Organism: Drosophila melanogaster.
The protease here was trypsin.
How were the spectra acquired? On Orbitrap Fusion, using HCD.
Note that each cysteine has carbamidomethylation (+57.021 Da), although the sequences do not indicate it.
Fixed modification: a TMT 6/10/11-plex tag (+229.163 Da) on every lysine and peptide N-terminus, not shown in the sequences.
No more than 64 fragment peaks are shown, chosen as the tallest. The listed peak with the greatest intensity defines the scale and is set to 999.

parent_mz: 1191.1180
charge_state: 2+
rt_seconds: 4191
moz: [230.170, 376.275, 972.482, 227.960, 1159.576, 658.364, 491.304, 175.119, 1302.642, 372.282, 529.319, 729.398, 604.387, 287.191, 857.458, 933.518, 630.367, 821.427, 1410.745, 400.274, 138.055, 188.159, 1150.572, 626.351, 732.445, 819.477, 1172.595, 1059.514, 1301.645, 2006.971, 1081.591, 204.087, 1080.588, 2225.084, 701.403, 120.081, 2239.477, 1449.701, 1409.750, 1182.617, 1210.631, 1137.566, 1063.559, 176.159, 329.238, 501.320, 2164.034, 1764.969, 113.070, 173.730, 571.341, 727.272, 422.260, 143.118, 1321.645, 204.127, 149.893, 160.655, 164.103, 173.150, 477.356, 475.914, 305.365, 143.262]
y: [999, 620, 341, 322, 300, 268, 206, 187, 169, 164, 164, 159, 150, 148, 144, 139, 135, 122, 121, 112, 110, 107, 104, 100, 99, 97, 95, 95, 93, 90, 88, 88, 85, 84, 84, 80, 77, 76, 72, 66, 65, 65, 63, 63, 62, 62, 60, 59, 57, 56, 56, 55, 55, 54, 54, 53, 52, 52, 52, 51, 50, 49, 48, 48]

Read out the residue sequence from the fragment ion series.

Precursor record: m/z 1191.1180 | charge 2+ | neutral mass 2380.221 Da.

Beginning at water plus a proton (19.018), read the y ions from the C-terminus:
y1 376.275: +357.257 = K(+229.16)
y2 491.304: +115.029 = D
y3 604.387: +113.083 = L/I
y4 732.445: +128.058 = Q
y5 819.477: +87.032 = S
y6 933.518: +114.041 = N
y7 1080.588: +147.070 = F
y? 1409.750: +329.162 = residues left unassigned
From the final y ion to the whole peptide (MH+): 971.48 = residues left unassigned

With a proton (1.007) as the starting point, the b ladder from the N-terminus reads:
b1 287.191: +286.184 = G with the terminal +229.16
b2 400.274: +113.083 = L/I
b3 529.319: +129.045 = E
b4 658.364: +129.045 = E
b5 729.398: +71.034 = A
b6 857.458: +128.060 = Q
b7 972.482: +115.024 = D
b8 1059.514: +87.032 = S
b9 1172.595: +113.081 = L/I
b10 1301.645: +129.050 = E

Result: GLEEAQDSLEFNSQLDK, 2380.216 Da (calculated). The ladders do not distinguish L from I.

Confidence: confident
Identified fragments:
| m/z | ion |
|---|---|
| 230.170 | cleaved tag |
| 376.275 | y(1) |
| 972.482 | b(7) |
| 658.364 | b(4) |
| 491.304 | y(2) |
| 372.282 | a(2) |
| 529.319 | b(3) |
| 729.398 | b(5) |
| 604.387 | y(3) |
| 287.191 | b(1) |
| 857.458 | b(6) |
| 933.518 | y(6) |
| 630.367 | a(4) |
| 1410.745 | y(10) iso1 |
| 400.274 | b(2) |
| 732.445 | y(4) |
| 819.477 | y(5) |
| 1172.595 | b(9) |
| 1059.514 | b(8) |
| 1301.645 | b(10) |
| 1081.591 | y(7) iso1 |
| 1080.588 | y(7) |
| 701.403 | a(5) |
| 120.081 | imm F |
| 1409.750 | y(10) |
| 1063.559 | y(7)-NH3 |
| 501.320 | a(3) |